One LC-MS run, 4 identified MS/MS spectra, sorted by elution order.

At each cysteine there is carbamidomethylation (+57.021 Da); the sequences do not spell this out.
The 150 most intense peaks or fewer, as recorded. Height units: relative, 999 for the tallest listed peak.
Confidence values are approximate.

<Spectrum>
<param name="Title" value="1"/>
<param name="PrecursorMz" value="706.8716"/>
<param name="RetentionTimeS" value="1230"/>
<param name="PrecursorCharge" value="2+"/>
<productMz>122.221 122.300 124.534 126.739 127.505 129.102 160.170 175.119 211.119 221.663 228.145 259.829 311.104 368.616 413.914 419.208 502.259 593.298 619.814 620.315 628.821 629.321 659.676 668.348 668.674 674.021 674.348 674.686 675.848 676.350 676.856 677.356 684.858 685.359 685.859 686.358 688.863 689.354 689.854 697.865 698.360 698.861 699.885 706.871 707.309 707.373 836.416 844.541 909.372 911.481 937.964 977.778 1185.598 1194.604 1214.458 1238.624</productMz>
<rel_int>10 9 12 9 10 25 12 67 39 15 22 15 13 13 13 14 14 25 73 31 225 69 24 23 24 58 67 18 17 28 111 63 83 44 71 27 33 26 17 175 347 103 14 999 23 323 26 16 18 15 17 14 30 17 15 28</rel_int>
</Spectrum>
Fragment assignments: y1 +R (175.12), y4 +PTE (502.26), y10 (1185.60), y10(2+) (593.30), b2 +AR (228.15), b6 (668.35), b8 +SR (911.48), b11 +PTE (1238.62), b11(2+) (619.81), b2-NH3 (211.12), p-H2O(2+) (697.87), p-NH3(2+) (698.36), p(2+) (706.87), b11(2+) M+1 (620.32), p-NH3(2+) M+1 (698.86), p(2+) M+1 (707.37)
Best candidate: ARPQNTSRPTER
Match probability: 0.90
Also possible: nothing close
Chemical formula: C56H97N23O20

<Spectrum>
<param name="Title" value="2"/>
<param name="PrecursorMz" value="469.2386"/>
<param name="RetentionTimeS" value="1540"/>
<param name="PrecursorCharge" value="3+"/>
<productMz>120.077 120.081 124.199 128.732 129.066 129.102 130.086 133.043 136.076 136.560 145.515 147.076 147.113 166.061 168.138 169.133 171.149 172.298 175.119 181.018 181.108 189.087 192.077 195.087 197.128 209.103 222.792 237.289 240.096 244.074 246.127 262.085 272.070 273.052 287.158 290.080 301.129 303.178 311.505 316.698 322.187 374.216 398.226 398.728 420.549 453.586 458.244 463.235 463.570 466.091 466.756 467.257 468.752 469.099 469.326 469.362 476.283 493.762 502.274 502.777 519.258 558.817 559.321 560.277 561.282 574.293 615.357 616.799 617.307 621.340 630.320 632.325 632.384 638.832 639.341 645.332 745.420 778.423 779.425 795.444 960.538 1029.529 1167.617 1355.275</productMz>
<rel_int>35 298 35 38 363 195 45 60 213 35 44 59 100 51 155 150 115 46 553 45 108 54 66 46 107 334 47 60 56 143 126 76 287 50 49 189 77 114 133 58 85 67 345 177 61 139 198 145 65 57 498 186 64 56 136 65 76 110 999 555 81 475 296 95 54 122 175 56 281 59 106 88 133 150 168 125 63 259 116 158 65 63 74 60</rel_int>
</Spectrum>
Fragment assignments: y1 +R (175.12), y5 (632.38), y5(2+) (316.70), y6 +Y (795.44), y6(2+) (398.23), y7(2+) +H (466.76), y8(2+) +A (502.27), y9(2+) +I (558.82), y10(2+) +C (638.83), b2 +EC (290.08), y5-NH3 (615.36), y6-NH3 (778.42), y7-NH3(2+) (458.24), y8-NH3(2+) (493.76), y10-NH3(2+) (630.32), b2-H2O (272.07), a2 (262.09), p-H2O(3+) (463.24), internal-AH-CO (181.11), internal-ST (189.09), internal-AH (209.10), internal-HY (301.13), internal-IAH (322.19), imm. C(cam) (133.04), imm. Y (136.08), y6(2+) M+1 (398.73), p-H2O(3+) M+1 (463.57), y7(2+) M+1 (467.26), y8(2+) M+1 (502.78), y9(2+) M+1 (559.32), y6-NH3 M+1 (779.43)
Best candidate: ECIAHYSTLRR
Match probability: 0.99
Also possible: nothing close
Chemical formula: C59H96N20O18S

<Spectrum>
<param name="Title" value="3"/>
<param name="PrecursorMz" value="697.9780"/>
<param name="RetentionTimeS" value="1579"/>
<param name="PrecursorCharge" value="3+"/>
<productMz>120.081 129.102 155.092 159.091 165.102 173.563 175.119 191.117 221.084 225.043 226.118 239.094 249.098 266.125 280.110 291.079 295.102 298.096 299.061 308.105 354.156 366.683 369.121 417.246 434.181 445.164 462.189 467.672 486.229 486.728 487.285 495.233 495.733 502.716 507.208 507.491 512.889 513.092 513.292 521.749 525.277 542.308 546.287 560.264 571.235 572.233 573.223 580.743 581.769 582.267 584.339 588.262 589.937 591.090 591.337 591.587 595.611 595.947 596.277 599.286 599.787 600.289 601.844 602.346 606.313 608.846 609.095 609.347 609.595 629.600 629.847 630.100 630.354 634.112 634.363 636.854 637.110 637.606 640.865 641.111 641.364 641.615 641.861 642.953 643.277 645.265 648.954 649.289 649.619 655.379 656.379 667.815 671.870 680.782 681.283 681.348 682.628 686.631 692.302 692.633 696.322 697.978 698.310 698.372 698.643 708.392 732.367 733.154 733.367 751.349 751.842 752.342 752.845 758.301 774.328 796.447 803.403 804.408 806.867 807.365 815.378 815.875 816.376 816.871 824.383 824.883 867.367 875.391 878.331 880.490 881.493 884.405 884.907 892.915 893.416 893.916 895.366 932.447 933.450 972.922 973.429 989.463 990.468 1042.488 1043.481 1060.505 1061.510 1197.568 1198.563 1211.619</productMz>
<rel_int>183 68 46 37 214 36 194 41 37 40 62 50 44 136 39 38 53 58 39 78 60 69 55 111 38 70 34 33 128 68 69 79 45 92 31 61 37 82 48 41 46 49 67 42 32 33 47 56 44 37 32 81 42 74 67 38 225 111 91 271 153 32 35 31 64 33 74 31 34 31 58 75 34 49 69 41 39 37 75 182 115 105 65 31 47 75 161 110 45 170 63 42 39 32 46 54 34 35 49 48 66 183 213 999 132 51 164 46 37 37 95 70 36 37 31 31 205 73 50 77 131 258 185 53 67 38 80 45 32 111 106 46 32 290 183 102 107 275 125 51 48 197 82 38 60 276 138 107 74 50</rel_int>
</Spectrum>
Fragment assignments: y1 +R (175.12), y3 +IE (417.25), y4 +E (546.29), y5 +W (732.37), y5(2+) (366.68), y6 +A (803.40), y7 +E (932.45), y8 +Q (1060.51), y9 +H (1197.57), y9(2+) (599.29), y10(2+) +H (667.82), y11(2+) +G (696.32), y13(2+) +QQ (824.38), y14(2+) +H (892.92), y14(3+) (595.61), y15(2+) +C (972.92), y15(3+) (648.95), b2 +FC (308.11), b3 +H (445.16), b4 +Q (573.22), b6 +QG (758.30), b7 +H (895.37), b9(2+) +HQ (580.74), b10(2+) +E (645.27), b11(2+) +A (680.78), y8-H2O (1042.49), y8-NH3 (1043.48), y8-H2O(2+) (521.75), y12-H2O(2+) (751.35), y12-NH3(2+) (751.84), y13-H2O(2+) (815.38), y13-NH3(2+) (815.88), y14-NH3(2+) (884.41), b7-NH3 (878.33), b9-NH3(2+) (572.23), a2 (280.11), a7 (867.37), p-NH3(3+) (692.30), p(3+) (697.98), internal-HQ (266.13), internal-CH (298.10), imm. F (120.08), imm. W (159.09), y14(3+) M+1 (595.95), y14(3+) M+2 (596.28), y9(2+) M+1 (599.79), y9(2+) M+2 (600.29), y15(3+) M+1 (649.29), y15(3+) M+2 (649.62), b11(2+) M+1 (681.28), p-NH3(3+) M+1 (692.63), p(3+) M+1 (698.31), p(3+) M+2 (698.64), y5 M+1 (733.37), y12-NH3(2+) M+1 (752.34), y12-NH3(2+) M+2 (752.85), y6 M+1 (804.41), y13-NH3(2+) M+1 (816.38), y13-NH3(2+) M+2 (816.87), y13(2+) M+1 (824.88), y14-NH3(2+) M+1 (884.91), y14(2+) M+1 (893.42), y14(2+) M+2 (893.92), y7 M+1 (933.45), y15(2+) M+1 (973.43), y8 M+1 (1061.51), y9 M+1 (1198.56)
Best candidate: FCHQQGHHQEAWEIER
Match probability: 0.99
Also possible: nothing close
Chemical formula: C90H126N30O27S

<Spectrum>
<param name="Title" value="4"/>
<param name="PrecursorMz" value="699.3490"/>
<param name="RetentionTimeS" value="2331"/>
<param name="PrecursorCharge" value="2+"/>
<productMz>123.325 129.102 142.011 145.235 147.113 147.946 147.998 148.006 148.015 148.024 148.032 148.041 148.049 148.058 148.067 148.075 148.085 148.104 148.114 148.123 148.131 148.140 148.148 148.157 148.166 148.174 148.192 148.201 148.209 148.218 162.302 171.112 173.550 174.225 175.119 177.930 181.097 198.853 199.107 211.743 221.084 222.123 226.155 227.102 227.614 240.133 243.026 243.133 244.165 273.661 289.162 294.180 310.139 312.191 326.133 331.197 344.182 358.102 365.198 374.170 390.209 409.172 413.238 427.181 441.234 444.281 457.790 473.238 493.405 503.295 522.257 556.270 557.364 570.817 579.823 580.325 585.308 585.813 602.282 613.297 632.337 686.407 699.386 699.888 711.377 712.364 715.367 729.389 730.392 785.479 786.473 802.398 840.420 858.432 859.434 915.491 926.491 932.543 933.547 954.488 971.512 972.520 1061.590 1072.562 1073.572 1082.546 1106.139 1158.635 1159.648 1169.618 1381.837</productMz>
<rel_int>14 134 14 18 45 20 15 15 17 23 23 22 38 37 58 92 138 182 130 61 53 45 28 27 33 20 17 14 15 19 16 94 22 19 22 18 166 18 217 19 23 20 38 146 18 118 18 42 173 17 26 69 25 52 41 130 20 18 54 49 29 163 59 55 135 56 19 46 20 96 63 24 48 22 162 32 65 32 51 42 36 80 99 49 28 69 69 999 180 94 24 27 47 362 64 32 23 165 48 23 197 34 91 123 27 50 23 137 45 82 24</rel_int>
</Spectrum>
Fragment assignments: y1 +R (175.12), y2 +N (289.16), y3 +T (390.21), y4 +L (503.30), y5 +E (632.34), y6 +P (729.39), y6(2+) (365.20), y7 +E (858.43), y8 +L (971.51), y9 +T (1072.56), y10 +P (1169.62), y10(2+) (585.31), b3 +[Acetyl]-GEP (326.13), b4 +T (427.18), y6-H2O (711.38), y6-NH3 (712.36), y7-H2O (840.42), y8-NH3 (954.49), b4-H2O (409.17), b5-H2O (522.26), internal-PTL-H2O (294.18), internal-PTL (312.19), internal-TLE (344.18), internal-EPTL (441.23), y10(2+) M+1 (585.81), y6 M+1 (730.39), y7 M+1 (859.43), y8 M+1 (972.52), y9 M+1 (1073.57)
Best candidate: [Acetyl]-GEPTLEPELTNR
Match probability: 0.99
Also possible: nothing close
Chemical formula: C59H96N16O23

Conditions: The peptides result from digestion with trypsin. Note that the instrument was Orbitrap Fusion.